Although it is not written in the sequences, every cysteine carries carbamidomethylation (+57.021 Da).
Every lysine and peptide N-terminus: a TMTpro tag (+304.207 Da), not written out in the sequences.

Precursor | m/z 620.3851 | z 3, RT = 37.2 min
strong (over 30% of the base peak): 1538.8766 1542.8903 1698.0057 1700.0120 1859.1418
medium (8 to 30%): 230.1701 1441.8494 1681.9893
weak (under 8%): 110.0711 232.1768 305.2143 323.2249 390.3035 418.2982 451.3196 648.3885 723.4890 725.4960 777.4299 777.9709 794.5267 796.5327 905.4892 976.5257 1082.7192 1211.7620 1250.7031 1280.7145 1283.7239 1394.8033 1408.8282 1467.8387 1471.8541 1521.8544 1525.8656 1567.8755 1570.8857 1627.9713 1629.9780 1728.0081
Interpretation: LTEEQAKK
Est. probability: 0.90
Residues whose order the peaks leave open: T2-E3
Peaks accounted for: 451.3196 -> y_1 +K; 1082.7192 -> y_4 +QAK; 1211.7620 -> y_5 +E; 1441.8494 -> y_7 +TE; 418.2982 -> b_1 +L; 648.3885 -> b_3 +TE; 777.4299 -> b_4 +E; 905.4892 -> b_5 +Q; 976.5257 -> b_6 +A; 1408.8282 -> b_7 +K; 390.3035 -> a_1; 1859.1418 -> prec; 305.2143 -> whole tag

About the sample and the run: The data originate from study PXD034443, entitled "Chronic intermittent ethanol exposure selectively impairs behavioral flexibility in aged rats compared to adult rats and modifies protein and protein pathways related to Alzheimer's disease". This sample is of Rattus norvegicus origin. Sample details: material: hippocampus; time: aged (70 weeks old at start); tmt mix: ethanol gavage and water gavage rats; fraction: 6. Protease: trypsin. The instrument was Q Exactive HF.